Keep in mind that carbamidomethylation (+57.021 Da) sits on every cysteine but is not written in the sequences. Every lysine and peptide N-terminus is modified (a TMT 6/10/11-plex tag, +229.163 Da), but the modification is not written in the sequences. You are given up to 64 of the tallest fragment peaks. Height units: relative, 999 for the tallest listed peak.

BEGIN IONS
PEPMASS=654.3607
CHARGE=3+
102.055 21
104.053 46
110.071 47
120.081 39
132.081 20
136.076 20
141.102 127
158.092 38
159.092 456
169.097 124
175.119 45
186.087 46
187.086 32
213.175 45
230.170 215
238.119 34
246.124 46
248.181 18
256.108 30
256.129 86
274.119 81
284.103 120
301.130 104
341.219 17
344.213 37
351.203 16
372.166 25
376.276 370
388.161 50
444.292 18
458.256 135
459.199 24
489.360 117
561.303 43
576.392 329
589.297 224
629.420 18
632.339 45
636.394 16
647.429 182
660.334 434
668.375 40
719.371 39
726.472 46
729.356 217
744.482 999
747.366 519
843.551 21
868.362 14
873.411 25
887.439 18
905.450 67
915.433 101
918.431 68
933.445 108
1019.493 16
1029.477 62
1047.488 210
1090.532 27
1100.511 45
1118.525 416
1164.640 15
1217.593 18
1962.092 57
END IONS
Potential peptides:
- NNMASWNAVPASIK: 0.99
Molecular formula: C81[13C]8H143N21[15N]2O24S | Error: -0.2 ppm | Cleavages seen: 13 of 13 | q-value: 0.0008 | From protein: Transmembrane protease serine 11B (TMPRSS11B, Q86T26) | Residues: 141-154 | Protein's organism: Homo sapiens | Neutral mass: 1960.060 Da
Fragment matches:
  104.053 M immonium
  141.102 int. PA-CO
  158.092 int. NA-CO
  159.092 W immonium
  169.097 int. PA
  186.087 int. NA
  230.170 whole tag
  238.119 int. PAS-H2O
  246.124 int. SW-CO
  256.108 int. SW-H2O
  256.129 int. PAS
  274.119 int. SW
  301.130 int. WN
  344.213 b1
  372.166 int. WNA
  376.276 y1
  388.161 int. SWN
  458.256 b2
  459.199 int. ASWN
  489.360 y2
  561.303 a3
  576.392 y3
  589.297 b3
  629.420 y4-H2O
  632.339 a4
  647.429 y4
  660.334 b4
  719.371 a5
  726.472 y5-H2O
  729.356 b5-H2O
  744.482 y5
  747.366 b5
  843.551 y6
  905.450 a6
  915.433 b6-H2O
  933.445 b6
  1019.493 a7
  1029.477 b7-H2O
  1047.488 b7
  1090.532 a8
  1100.511 b8-H2O
  1118.525 b8
  1217.593 b9

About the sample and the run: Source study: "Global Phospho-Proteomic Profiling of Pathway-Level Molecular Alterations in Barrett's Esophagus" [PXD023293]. The sample was obtained from Homo sapiens. Sample details: material: esophageal biopsy; multiplexed: Barrett's esophagus, paired adjacent normal and non-Barrett's control biopsies. The digestion used trypsin. MS used: Q Exactive HF-X. The software merged each recognised isotope cluster into one peak at charge 1.